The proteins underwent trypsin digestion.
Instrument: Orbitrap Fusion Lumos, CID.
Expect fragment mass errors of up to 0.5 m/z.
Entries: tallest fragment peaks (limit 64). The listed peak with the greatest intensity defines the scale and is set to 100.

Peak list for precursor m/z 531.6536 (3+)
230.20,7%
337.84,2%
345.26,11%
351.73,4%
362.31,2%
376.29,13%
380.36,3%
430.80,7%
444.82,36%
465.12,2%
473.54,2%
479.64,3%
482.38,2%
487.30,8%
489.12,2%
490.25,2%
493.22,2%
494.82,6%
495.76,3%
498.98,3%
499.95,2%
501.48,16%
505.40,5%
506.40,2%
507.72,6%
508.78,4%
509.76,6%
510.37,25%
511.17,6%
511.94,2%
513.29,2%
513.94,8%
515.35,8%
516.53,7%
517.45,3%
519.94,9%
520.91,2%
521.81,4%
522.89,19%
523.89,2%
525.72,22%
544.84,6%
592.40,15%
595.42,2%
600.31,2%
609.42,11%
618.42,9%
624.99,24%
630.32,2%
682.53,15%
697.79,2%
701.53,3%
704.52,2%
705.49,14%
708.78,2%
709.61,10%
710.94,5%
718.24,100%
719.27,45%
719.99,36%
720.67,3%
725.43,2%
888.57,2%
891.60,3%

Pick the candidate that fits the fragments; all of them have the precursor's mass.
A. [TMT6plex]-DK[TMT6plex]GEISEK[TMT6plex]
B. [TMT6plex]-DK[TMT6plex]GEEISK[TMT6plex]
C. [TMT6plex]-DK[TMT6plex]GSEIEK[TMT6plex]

Answer A: [TMT6plex]-DK[TMT6plex]GEISEK[TMT6plex]. Matched b and y ions stand at 14 for A, 11 for B and 10 for C.

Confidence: high, 99%
What each peak is: {"y1": 376.29, "y2": 505.40, "y3": 592.40, "y4": 705.49, "y6": 891.60, "y7++": 624.99, "b1": 345.26, "b4": 888.57, "b4++": 444.82, "b5++": 501.48, "b6++": 544.84, "b7++": 609.42, "y2-H2O": 487.30, "parent-H2O+++": 525.72, "y2 isotope": 506.40}